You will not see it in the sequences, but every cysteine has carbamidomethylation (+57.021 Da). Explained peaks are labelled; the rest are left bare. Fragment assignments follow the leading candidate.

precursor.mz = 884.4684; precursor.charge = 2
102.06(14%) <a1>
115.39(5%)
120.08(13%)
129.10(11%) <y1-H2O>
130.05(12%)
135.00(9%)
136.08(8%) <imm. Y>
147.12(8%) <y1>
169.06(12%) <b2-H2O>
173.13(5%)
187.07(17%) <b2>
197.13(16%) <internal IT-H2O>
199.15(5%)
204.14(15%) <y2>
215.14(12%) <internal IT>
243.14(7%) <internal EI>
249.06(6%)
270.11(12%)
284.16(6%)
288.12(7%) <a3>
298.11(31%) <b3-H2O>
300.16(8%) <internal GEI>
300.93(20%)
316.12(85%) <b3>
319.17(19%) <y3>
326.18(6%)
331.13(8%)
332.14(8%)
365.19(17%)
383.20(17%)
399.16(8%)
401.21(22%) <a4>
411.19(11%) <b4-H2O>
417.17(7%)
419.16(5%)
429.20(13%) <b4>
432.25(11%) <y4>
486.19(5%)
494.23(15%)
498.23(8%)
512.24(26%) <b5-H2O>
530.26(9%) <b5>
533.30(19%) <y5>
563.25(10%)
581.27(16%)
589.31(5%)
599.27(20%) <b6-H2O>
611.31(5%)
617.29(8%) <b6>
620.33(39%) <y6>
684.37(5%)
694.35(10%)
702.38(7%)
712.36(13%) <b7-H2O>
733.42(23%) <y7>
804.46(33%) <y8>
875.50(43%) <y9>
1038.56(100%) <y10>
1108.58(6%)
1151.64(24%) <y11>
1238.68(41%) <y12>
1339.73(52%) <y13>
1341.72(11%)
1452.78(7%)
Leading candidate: EGEITSIYAALSTLDGK
Conf.: 0.99
Formula: C77H126N18O29 | Calculated monoisotopic mass: 1766.8938 Da | Share of listed intensity explained: 74% | Backbone bonds with an ion: 15 of 16 | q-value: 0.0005 | Organism: Brochothrix thermosphacta

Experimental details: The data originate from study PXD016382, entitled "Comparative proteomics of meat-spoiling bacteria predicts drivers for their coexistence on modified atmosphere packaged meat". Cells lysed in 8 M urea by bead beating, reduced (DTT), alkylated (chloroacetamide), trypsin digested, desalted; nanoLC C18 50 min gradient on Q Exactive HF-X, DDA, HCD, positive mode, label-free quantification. Proteolysis was carried out with trypsin. Tandem mass spectra were obtained on Q Exactive HF-X by means of HCD fragmentation.